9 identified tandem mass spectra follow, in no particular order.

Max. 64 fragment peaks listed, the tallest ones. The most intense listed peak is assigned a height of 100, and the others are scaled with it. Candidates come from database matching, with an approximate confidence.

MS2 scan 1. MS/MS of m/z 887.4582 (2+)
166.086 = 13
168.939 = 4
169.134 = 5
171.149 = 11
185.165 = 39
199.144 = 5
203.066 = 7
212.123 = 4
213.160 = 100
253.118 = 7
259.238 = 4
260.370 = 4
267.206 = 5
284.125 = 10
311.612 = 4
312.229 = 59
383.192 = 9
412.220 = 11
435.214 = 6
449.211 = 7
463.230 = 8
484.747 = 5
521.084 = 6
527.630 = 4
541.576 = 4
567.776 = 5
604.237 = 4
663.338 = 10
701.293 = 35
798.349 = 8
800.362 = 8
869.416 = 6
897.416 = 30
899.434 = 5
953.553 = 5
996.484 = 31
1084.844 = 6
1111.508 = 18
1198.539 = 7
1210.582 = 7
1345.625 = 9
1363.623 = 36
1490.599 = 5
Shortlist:
  IVVVPGEKC(cam)EPVVDSF, probability 0.90
PTMs: carbamidomethylation on C9; Formula: C80H128N18O25S; Organism: Caenorhabditis elegans
Fragment annotation: y1 +F = 166.086 | y2 +S = 253.118 | y6 = 663.338 | y12 = 1363.623 | b2 +IV = 213.160 | b3 +V = 312.229 | a2 = 185.165 | int. VV-28 = 171.149 | int. VV = 199.144 | int. DS = 203.066 | int. PGE = 284.125 | int. VPGE = 383.192 | int. PGEK = 412.220 | int. PGEKC(cam)E = 701.293

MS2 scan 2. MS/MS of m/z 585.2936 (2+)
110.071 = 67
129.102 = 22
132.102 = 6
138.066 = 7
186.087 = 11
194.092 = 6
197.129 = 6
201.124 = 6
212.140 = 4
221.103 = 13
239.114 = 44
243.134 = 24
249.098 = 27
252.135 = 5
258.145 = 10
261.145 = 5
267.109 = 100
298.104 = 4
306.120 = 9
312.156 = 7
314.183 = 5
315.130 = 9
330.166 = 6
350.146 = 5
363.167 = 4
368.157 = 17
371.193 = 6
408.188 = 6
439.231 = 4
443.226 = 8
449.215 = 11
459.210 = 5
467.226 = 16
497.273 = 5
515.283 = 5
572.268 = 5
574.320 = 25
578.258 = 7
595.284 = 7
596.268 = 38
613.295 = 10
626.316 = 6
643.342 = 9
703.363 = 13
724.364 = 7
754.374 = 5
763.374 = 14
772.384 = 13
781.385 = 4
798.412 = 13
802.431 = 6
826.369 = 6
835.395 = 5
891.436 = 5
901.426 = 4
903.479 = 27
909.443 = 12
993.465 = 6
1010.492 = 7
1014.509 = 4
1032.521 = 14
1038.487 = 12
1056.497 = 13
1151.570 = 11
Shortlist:
  HETVEKGQEL, probability 0.99
PTMs: none; Formula: C49H80N14O19; Organism: Caenorhabditis elegans
Fragment annotation: y1 +L = 132.102 | y2 +E = 261.145 | y5 +KGQ = 574.320 | y6 +E = 703.363 | y7 +V = 802.431 | y8 +T = 903.479 | y9 +E = 1032.521 | b2 +HE = 267.109 | b3 +T = 368.157 | b4 +V = 467.226 | b5 +E = 596.268 | b6 +K = 724.364 | b7 +G = 781.385 | b8 +Q = 909.443 | b9 +E = 1038.487 | y2-18 = 243.134 | y3-18 = 371.193 | y9-18 = 1014.509 | b2-18 = 249.098 | b3-18 = 350.146 | b4-18 = 449.215 | b5-18 = 578.258 | b7-18 = 763.374 | b8-18 = 891.436 | a2 = 239.114 | a4 = 439.231 | a9 = 1010.492 | int. GQ = 186.087 | int. TV = 201.124 | int. EK = 258.145 | int. ETV-18 = 312.156 | int. KGQ = 314.183 | int. GQE = 315.130 | int. ETV = 330.166 | int. EKGQ = 443.226 | int. ETVE = 459.210 | imm. H = 110.071

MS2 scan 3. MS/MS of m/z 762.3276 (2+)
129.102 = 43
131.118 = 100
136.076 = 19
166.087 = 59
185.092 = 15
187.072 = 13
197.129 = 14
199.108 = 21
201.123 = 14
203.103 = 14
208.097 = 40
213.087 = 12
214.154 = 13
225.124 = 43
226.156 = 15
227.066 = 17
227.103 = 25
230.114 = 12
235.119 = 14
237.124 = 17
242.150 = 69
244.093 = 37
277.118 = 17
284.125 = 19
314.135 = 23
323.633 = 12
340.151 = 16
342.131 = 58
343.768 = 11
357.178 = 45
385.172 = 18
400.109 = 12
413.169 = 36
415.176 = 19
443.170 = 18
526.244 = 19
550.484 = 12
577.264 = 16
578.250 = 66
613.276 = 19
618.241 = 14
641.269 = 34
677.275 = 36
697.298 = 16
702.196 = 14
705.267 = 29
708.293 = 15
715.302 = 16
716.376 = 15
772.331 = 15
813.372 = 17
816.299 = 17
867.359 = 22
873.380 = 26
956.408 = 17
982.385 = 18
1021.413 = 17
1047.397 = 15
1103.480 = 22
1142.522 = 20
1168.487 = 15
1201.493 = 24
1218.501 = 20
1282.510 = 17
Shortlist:
  LQDFM(ox)TGHPEDAF, probability 0.99
PTMs: oxidation on M5; Formula: C67H94N16O23S; Organism: Caenorhabditis elegans
Fragment annotation: y1 +F = 166.087 | y2 +A = 237.124 | y5 +PED = 578.250 | y6 +H = 715.302 | y7 +G = 772.331 | y8 +T = 873.380 | y11 +DFM(ox) = 1282.510 | b2 +LQ = 242.150 | b3 +D = 357.178 | y6-18 = 697.298 | y9-64 = 956.408 | y10-64 = 1103.480 | b2-17 = 225.124 | b3-17 = 340.151 | a2 = 214.154 | int. PED = 342.131 | int. PEDA = 413.169 | int. M(ox)TGH = 443.170

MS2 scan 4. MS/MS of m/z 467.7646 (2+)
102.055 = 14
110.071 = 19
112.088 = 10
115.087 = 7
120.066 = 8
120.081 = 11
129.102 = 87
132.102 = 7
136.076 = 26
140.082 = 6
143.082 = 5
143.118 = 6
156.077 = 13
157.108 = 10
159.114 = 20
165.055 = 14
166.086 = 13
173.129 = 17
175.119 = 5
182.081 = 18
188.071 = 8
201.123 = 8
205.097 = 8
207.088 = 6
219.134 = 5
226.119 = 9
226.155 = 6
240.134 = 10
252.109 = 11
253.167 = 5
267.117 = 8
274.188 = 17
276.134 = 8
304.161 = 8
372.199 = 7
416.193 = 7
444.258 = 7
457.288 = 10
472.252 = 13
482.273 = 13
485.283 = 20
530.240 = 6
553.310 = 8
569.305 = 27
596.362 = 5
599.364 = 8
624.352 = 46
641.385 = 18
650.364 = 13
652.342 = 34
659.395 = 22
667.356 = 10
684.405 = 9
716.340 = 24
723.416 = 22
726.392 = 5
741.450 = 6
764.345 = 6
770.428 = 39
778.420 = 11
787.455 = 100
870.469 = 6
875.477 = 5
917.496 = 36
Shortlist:
  RQSIRQF, probability 0.90
PTMs: none; Formula: C40H67N15O11; Organism: Caenorhabditis elegans
Fragment annotation: y1 +F = 166.086 | y5 = 650.364 | y6 +Q = 778.420 | b3 +RQS = 372.199 | b4 +I = 485.283 | b5 +R = 641.385 | y2-18 = 276.134 | b5-17 = 624.352 | a4 = 457.288 | imm. R-17 = 112.088 | imm. F = 120.081

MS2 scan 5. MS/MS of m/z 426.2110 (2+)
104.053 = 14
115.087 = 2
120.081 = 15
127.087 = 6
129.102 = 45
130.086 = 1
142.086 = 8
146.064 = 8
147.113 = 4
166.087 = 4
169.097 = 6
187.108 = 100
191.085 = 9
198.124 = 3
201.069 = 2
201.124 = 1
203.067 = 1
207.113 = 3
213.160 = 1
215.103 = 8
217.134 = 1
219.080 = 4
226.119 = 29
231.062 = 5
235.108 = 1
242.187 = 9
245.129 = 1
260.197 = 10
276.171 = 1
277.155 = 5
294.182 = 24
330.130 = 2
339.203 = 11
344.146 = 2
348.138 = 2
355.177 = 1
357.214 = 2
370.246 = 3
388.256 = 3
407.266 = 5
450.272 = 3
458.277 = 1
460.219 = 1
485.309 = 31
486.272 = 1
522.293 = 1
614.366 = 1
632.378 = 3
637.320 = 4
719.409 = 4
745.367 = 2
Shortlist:
  DVDDIKF, probability 0.99
PTMs: none; Formula: C38H58N8O14; Organism: Caenorhabditis elegans
Fragment annotation: y1 +F = 166.087 | y2 +K = 294.182 | y3 +I = 407.266 | y4 +D = 522.293 | y5 +D = 637.320 | b2 +DV = 215.103 | b3 +D = 330.130 | y2-18 = 276.171 | y2-17 = 277.155 | a2 = 187.108 | int. DD-28 = 203.067 | int. DD = 231.062 | int. IK = 242.187 | int. DDI = 344.146 | int. DIK = 357.214 | imm. F = 120.081

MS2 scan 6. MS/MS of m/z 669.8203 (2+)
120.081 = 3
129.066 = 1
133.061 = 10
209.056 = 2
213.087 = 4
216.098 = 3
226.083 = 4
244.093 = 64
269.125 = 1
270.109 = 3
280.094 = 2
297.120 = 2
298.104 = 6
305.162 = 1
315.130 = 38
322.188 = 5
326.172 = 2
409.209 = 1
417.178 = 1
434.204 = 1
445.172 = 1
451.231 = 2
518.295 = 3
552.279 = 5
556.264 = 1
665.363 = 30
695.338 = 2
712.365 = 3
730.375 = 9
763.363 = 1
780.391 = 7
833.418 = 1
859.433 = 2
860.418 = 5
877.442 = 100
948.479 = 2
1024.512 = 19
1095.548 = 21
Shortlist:
  DQAFPDLTERF, probability 0.99
PTMs: none; Formula: C60H87N15O20; Organism: Caenorhabditis elegans
Fragment annotation: y2 +RF = 322.188 | y3 +E = 451.231 | y4 +T = 552.279 | y5 +L = 665.363 | y6 +D = 780.391 | y7 +P = 877.442 | y8 +F = 1024.512 | y9 +A = 1095.548 | b2 +DQ = 244.093 | b3 +A = 315.130 | y2-17 = 305.162 | y3-17 = 434.204 | y6-17 = 763.363 | y7-18 = 859.433 | y7-17 = 860.418 | b2-18 = 226.083 | b3-18 = 297.120 | b3-17 = 298.104 | b4-17 = 445.172 | a2 = 216.098 | int. PD = 213.087 | int. PDL = 326.172 | int. PDLTE = 556.264 | int. PDLTER = 712.365 | imm. F = 120.081

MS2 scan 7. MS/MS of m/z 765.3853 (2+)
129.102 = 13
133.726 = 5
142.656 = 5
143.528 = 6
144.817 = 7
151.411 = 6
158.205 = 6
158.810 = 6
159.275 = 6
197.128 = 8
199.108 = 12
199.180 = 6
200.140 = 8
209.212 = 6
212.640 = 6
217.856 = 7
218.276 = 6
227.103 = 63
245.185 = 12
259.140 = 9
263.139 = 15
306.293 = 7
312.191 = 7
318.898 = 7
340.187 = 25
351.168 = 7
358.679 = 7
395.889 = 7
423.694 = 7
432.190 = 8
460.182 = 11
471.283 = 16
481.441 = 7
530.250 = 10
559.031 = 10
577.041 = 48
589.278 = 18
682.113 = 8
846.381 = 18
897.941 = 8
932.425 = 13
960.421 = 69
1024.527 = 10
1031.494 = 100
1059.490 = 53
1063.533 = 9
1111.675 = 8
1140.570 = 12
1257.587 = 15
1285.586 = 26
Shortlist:
  SRMVDEQNVPEIL, probability 0.90
PTMs: none; Formula: C64H108N18O23S; Organism: Caenorhabditis elegans
Fragment annotation: y2 +IL = 245.185 | y4 +PE = 471.283 | b5 = 589.278 | b7 +EQ = 846.381 | b7^2 = 423.694 | b8 +N = 960.421 | b9 +V = 1059.490 | b9^2 = 530.250 | b11 +PE = 1285.586 | a8 = 932.425 | a9 = 1031.494 | a11 = 1257.587 | int. PEI = 340.187

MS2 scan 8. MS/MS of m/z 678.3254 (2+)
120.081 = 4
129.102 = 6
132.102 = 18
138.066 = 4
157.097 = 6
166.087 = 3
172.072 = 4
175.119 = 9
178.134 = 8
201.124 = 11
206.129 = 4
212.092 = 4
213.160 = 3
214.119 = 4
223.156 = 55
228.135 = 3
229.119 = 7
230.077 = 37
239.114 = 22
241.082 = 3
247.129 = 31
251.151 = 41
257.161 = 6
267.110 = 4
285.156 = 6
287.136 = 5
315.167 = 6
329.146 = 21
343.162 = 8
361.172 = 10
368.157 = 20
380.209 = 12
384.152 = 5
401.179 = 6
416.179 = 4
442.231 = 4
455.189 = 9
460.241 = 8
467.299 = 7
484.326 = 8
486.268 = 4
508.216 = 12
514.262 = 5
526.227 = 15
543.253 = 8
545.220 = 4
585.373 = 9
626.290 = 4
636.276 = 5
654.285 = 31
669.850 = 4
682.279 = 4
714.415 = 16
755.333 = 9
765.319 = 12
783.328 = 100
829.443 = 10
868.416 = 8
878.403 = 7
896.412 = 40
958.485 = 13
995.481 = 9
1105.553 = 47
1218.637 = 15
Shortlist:
  THESAQEIVGGDL, probability 0.99
PTMs: none; Formula: C56H90N16O23; Organism: Caenorhabditis elegans
Fragment annotation: y1 +L = 132.102 | y2 +D = 247.129 | y4 +GG = 361.172 | y5 +V = 460.241 | b2 +TH = 239.114 | b3 +E = 368.157 | b4 +S = 455.189 | b5 +A = 526.227 | b6 +Q = 654.285 | b7 +E = 783.328 | b8 +I = 896.412 | b9 +V = 995.481 | y2-18 = 229.119 | y4-18 = 343.162 | y5-18 = 442.231 | b5-18 = 508.216 | b6-18 = 636.276 | b7-18 = 765.319 | b8-18 = 878.403 | a6 = 626.290 | a7 = 755.333 | a8 = 868.416 | int. VG-28 = 129.102 | int. VG = 157.097 | int. IV = 213.160 | int. VGG = 214.119 | int. GGD = 230.077 | int. HE = 267.110 | int. SAQ = 287.136 | int. AQE = 329.146 | int. ESAQ = 416.179

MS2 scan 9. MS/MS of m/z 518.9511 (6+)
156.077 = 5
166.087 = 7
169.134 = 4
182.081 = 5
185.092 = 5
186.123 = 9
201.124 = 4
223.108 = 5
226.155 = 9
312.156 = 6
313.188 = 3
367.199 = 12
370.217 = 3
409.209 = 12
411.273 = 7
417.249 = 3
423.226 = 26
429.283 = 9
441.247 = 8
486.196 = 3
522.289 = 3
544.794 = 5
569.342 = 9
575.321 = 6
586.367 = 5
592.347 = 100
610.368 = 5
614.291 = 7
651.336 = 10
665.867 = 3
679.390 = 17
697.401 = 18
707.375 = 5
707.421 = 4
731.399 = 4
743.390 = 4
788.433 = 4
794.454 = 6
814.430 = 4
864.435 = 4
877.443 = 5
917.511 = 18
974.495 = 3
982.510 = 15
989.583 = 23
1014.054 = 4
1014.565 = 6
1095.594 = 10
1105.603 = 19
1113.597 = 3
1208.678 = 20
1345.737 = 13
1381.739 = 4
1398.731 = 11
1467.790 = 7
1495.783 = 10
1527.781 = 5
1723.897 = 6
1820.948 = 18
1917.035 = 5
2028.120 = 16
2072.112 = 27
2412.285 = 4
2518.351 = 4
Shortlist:
  SPKQKQPPVDLGEGKTKEFPPLDPKGKY, probability 0.99
PTMs: none; Formula: C142H226N36O42
Fragment annotation: y1 +Y = 182.081 | y3 +GK = 367.199 | y5 +PK = 592.347 | y6 +D = 707.375 | y8 +PL = 917.511 | y9 +P = 1014.565 | y22 = 2412.285 | b2 +SP = 185.092 | b3 +K = 313.188 | b4 +Q = 441.247 | b5 +K = 569.342 | b6 +Q = 697.401 | b7 +P = 794.454 | b10 +PVD = 1105.603 | y5-17 = 575.321 | b6-18 = 679.390 | b10-17^2 = 544.794 | int. GK = 186.123 | int. PK = 226.155 | int. PVD = 312.156 | int. PPVD = 409.209 | int. PKGK = 411.273 | int. PPLD = 423.226 | int. PKQKQ = 610.368 | int. PKQKQP = 707.421

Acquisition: Species sampled: Caenorhabditis elegans. The digest was prepared with chymotrypsin.